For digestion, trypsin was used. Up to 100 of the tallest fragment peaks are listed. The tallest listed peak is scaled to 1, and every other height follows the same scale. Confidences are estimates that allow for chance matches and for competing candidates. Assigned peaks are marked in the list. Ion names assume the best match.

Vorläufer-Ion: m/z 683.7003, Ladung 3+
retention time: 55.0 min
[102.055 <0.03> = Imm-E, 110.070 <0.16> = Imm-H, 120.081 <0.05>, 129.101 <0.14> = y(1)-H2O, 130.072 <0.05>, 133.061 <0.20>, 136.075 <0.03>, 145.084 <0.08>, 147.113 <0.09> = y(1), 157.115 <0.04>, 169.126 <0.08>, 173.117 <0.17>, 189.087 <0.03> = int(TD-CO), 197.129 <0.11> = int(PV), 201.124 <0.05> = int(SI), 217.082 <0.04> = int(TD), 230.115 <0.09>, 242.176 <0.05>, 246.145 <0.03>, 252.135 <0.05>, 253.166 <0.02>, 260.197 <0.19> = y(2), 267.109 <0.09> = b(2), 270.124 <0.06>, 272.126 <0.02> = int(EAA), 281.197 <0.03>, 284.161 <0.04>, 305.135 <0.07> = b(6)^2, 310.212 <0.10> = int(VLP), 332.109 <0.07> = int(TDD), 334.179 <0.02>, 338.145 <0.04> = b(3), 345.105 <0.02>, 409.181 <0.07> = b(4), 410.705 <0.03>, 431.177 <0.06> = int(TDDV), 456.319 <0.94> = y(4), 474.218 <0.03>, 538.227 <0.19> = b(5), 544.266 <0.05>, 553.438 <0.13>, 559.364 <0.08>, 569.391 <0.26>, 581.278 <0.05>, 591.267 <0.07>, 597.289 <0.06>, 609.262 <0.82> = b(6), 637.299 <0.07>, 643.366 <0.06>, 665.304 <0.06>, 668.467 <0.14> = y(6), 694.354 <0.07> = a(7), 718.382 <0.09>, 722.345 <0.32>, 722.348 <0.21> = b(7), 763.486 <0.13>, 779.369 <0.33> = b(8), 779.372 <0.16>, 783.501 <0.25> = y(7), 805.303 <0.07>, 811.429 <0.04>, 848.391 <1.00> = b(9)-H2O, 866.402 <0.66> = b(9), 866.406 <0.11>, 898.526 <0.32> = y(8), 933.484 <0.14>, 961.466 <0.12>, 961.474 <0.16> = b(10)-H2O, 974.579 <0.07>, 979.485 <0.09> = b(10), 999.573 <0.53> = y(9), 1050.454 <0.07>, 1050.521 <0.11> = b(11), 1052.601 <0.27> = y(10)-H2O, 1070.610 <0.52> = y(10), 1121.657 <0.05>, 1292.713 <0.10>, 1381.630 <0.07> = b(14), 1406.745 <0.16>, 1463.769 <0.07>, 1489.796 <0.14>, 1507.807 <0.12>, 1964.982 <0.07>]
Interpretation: HEAAEALGSIATDDVLPVLK
Match confidence: 0.99
Precursor error: +0.0 ppm | Explained intensity: 66% | Backbone bonds with an ion: 16 of 19 | Residues the ladder does not order: H1-E2, V15-L16, P17-V18